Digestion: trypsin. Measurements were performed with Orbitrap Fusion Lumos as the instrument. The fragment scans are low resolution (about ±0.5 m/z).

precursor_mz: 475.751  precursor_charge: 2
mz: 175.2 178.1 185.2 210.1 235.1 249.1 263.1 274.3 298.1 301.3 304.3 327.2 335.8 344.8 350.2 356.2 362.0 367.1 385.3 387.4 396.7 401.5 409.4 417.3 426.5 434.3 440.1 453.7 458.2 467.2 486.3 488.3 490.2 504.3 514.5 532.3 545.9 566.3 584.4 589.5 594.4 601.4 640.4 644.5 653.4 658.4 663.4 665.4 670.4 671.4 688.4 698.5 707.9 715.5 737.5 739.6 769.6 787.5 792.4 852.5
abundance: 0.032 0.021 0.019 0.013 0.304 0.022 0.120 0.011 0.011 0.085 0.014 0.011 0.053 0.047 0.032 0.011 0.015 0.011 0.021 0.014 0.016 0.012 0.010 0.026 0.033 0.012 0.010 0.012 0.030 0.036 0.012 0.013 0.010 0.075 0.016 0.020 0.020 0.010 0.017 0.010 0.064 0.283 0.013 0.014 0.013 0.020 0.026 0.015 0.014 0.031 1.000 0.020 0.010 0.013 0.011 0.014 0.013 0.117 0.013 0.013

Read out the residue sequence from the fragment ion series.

The precursor, m/z 475.751 with charge state 2+, has neutral mass 949.487 Da.

y series, read from the C-terminus, beginning at water plus a proton (19.018):
y1 175.2: +156.2 = R
y3 417.3: +242.1 = perhaps E + L/I, or K/Q + N (order unknown)
y4 504.3: +87.0 = S
y5 601.4: +97.1 = P
y6 688.4: +87.0 = S
y7 787.5: +99.1 = V
Gap between the last y ion and the whole peptide (MH+): 163.0 = Y

Reading the b ions from the N-terminus, with a proton (1.007) as the start:
b2 263.1: +262.1 = perhaps D + F, or D + M(+15.99), or M + M, or V + Y (order unknown)
b3 350.2: +87.1 = S

Sequence with mass gaps: YVSPS{242.1}R.

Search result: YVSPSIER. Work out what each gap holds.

242.1: IE, 242.127 by calculation
Total: 949.487 Da calculated, 949.487 Da from the precursor.

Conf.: 99%
Ions assigned: y1 175.2 | y3 417.3 | y4 504.3 | y5 601.4 | y5 2+ 301.3 | y6 688.4 | y6 2+ 344.8 | y7 787.5 | b2 263.1 | b3 350.2 | y6-NH3 671.4 | y6-H2O 2+ 335.8 | y7-H2O 2+ 385.3 | a2 235.1